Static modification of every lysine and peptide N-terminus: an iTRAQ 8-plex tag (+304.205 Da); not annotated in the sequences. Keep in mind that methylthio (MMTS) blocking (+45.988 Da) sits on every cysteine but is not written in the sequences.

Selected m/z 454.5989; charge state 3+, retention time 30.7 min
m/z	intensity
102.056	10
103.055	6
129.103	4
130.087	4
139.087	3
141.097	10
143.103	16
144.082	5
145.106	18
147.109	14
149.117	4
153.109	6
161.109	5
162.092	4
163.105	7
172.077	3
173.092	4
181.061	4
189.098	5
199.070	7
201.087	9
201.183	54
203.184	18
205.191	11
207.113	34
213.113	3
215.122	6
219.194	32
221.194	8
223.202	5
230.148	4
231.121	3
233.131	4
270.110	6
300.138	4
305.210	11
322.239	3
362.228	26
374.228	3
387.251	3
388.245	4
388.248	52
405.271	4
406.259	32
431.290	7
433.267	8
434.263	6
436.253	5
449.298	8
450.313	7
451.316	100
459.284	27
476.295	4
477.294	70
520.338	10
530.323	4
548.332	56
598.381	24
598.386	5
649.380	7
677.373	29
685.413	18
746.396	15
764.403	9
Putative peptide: TAAESFK
Certainty: 0.99
Alternatives: n/a
Formula: C47[13C]14H100N14[15N]2O18; Theoretical neutral mass: 1360.7812 Da; Cleavages seen: 6 of 6; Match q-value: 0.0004; Protein's organism: Homo sapiens
What each peak is:
102.056	10	immonium E
103.055	6	n/a
129.103	4	n/a
130.087	4	n/a
139.087	3	n/a
141.097	10	n/a
143.103	16	n/a
144.082	5	n/a
145.106	18	n/a
147.109	14	n/a
149.117	4	n/a
153.109	6	n/a
161.109	5	n/a
162.092	4	n/a
163.105	7	n/a
172.077	3	n/a
173.092	4	int AE-CO
181.061	4	n/a
189.098	5	n/a
199.070	7	n/a
201.087	9	int AE
201.183	54	n/a
203.184	18	n/a
205.191	11	n/a
207.113	34	n/a
213.113	3	n/a
215.122	6	n/a
219.194	32	n/a
221.194	8	n/a
223.202	5	n/a
230.148	4	n/a
231.121	3	n/a
233.131	4	n/a
270.110	6	n/a
300.138	4	n/a
305.210	11	tag ion
322.239	3	n/a
362.228	26	n/a
374.228	3	n/a
387.251	3	n/a
388.245	4	n/a
388.248	52	n/a
405.271	4	n/a
406.259	32	b1+
431.290	7	n/a
433.267	8	n/a
434.263	6	n/a
436.253	5	n/a
449.298	8	a2+
450.313	7	n/a
451.316	100	y1+
459.284	27	b2-H2O+
476.295	4	n/a
477.294	70	b2+
520.338	10	a3+
530.323	4	b3-H2O+
548.332	56	b3+
598.381	24	n/a
598.386	5	y2+
649.380	7	a4+
677.373	29	b4+
685.413	18	y3+
746.396	15	b5-H2O+
764.403	9	b5+

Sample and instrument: organism=Homo sapiens. Conditions of this sample: strain: Calu-3; material: cells. The digest was prepared with trypsin. Mass spectrometer: TripleTOF 5600.